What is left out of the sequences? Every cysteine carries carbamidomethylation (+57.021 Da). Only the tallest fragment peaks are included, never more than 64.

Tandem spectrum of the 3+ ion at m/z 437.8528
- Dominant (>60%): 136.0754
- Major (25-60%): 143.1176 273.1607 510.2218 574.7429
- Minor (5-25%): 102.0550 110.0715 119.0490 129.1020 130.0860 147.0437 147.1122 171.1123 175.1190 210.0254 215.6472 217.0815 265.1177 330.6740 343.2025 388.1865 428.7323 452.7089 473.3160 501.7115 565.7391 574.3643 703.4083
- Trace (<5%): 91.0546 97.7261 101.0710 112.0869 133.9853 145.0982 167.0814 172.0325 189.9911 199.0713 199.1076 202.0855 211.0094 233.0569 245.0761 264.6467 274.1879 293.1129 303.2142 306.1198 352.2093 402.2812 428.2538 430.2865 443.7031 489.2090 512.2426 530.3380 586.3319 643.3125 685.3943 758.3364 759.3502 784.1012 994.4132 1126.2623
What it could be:
#1 YEDEDDDRVR (0.99)
Mass error: -0.7 ppm | Source protein: Serine/arginine-rich splicing factor x16 (x16, Q9V3V0)
Ions assigned: y1 175.1190, y2 274.1879, y3 430.2865, y3²⁺ 215.6472, y4²⁺ 273.1607, y5²⁺ 330.6740, y6²⁺ 388.1865, y7²⁺ 452.7089, y8²⁺ 510.2218, y9²⁺ 574.7429, b2 293.1129, y4-NH3²⁺ 264.6467, y5-NH3 643.3125, y6-NH3 758.3364, y7-H2O²⁺ 443.7031, y8-NH3²⁺ 501.7115, y9-H2O²⁺ 565.7391, a2 265.1177, internal-ED-CO 217.0815, internal-ED 245.0761, imm E 102.0550, imm R-NH3 112.0869, imm Y 136.0754

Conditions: The sample was obtained from Drosophila melanogaster. Sample conditions: material: whole adult flies; extract: anti-GFP immunoprecipitate. Digestion: trypsin. Which instrument? Q Exactive.